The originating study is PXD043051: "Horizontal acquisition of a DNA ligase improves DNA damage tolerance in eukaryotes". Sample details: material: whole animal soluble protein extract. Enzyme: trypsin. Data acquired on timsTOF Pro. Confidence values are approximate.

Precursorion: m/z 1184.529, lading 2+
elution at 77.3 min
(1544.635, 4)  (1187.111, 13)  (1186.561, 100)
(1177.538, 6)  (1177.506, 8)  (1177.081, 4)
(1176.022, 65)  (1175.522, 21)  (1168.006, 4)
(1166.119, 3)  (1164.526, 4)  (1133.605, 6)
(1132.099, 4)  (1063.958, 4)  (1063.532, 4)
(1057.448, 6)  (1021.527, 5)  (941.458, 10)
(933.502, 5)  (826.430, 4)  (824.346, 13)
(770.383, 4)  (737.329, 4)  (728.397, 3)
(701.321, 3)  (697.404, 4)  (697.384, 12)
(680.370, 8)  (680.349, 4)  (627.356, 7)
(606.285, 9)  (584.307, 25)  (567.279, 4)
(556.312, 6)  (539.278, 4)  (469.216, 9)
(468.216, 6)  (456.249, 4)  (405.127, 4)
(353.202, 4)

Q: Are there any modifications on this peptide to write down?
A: Yes, the peptide bears carbamidomethylation on C11.

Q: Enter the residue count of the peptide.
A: The peptide is 19 residues long.

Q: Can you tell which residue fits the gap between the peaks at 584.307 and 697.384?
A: They sit 113.077 apart, and that matches leucine or isoleucine (L/I) (residue mass 113.084).

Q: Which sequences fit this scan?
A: QLQDVIEDQMC[Carbamidomethyl]LASMHYMR
Assignment confidence: secure, 99%

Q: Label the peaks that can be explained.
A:
468.216  b4-17
469.216  y3
556.312  a5
567.279  b5-17
584.307  b5
606.285  y4
680.370  b6-17
697.384  b6
737.329  y5
824.346  y6
826.430  b7
941.458  b8
1063.958  y17(2+)
1175.522  prec-18(2+)
1176.022  prec-17(2+)

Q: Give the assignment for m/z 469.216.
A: m/z 469.216 corresponds to y3, i.e. the last 3 residues (YMR), charge 1+.

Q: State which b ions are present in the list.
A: b5, b6, b7 and b8.

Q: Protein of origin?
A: Intraflagellar transport protein 56 (JYZ213_LOCUS19516, A0A814LKC6, Adineta steineri), residues 147 to 165 (other genes whose proteins hold it: 12).